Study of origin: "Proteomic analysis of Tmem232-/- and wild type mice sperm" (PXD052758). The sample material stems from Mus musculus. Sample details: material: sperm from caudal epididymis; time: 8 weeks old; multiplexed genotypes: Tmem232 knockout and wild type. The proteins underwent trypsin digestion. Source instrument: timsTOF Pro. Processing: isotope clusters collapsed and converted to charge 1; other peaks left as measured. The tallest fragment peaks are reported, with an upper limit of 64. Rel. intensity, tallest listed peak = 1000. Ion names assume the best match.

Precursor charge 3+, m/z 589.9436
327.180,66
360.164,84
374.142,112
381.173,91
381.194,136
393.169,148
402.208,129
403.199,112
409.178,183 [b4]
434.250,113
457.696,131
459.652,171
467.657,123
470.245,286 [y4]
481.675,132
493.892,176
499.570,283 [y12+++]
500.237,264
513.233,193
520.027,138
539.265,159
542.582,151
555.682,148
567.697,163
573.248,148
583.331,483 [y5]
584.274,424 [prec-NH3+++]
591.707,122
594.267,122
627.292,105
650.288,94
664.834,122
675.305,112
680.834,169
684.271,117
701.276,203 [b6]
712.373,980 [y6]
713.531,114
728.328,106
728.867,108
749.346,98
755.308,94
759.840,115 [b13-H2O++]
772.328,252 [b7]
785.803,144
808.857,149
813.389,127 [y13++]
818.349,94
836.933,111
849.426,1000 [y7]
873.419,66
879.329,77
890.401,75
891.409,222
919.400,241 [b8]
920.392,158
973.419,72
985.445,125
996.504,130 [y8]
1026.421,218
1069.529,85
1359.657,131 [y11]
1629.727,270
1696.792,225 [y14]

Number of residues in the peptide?
Number of residues: 15.

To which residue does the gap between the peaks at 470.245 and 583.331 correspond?
Peak-to-peak difference 113.086; matches leucine or isoleucine (L/I), residue mass 113.084.

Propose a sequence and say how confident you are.
AAEHYEAFHELTHGR 0.99